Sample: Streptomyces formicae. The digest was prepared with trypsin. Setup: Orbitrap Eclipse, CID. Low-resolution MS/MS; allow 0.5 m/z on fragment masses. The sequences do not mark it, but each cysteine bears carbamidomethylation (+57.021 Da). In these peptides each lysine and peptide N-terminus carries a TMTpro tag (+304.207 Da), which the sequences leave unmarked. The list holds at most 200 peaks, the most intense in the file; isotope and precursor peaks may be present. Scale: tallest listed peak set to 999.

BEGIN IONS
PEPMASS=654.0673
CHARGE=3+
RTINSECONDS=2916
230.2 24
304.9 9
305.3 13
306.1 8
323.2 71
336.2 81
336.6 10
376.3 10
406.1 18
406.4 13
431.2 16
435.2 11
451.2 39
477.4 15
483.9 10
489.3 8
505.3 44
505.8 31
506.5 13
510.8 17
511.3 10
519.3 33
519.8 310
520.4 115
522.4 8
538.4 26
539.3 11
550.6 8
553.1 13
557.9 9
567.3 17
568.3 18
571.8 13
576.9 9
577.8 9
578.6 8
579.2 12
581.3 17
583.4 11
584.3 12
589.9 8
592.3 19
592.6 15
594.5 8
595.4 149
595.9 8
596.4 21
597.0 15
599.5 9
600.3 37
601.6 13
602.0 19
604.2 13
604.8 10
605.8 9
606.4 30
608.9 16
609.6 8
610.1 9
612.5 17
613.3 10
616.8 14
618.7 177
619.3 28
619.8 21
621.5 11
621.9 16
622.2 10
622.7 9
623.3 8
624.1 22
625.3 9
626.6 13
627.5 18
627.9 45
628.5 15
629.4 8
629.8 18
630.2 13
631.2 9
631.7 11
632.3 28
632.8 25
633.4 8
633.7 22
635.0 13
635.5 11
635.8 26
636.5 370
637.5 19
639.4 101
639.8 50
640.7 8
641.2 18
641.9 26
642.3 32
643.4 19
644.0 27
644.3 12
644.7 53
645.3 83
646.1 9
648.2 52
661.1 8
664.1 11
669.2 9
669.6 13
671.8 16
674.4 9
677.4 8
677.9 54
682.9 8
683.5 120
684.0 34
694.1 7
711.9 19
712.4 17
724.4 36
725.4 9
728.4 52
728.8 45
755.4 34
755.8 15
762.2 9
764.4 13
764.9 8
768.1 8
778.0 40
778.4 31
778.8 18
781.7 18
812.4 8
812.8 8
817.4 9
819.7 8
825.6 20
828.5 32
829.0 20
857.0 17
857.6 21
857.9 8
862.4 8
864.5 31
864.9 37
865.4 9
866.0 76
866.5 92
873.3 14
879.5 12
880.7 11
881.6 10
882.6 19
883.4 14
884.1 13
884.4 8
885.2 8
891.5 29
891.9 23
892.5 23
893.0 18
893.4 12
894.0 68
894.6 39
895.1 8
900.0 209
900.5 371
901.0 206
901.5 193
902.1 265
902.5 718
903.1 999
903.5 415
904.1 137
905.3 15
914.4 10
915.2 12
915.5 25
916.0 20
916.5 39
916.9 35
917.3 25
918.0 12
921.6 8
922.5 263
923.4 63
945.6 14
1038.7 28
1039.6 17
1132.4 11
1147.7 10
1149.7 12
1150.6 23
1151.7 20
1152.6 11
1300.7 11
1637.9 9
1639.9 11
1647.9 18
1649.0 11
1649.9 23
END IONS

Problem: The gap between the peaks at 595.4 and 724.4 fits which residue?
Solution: gap=129.0; residue=glutamate (E); residue mass=129.0

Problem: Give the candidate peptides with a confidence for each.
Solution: TVTKPTEGSK
Confidence: very strong
Runners-up: none close

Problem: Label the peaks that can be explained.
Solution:
mz,ion
451.2,y1
538.4,y2
595.4,y3
724.4,y4
922.5,y6
677.9,y7++
728.4,y8++
778.0,y9++
505.3,b2
606.4,b3
1038.7,b4
519.8,b4++
618.7,b6++
683.5,b7++
755.4,b9++
648.2,prec-H2O+++
539.3,y2 iso1
725.4,y4 iso1
923.4,y6 iso1
1039.6,b4 iso1

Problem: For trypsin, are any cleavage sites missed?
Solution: Zero.

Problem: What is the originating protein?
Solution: Putative secreted protease (KY5_3060c, A0A291Q939), residues 466 to 475.

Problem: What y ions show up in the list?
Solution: y1, y2, y3, y4, y6, y7, y8 and y9.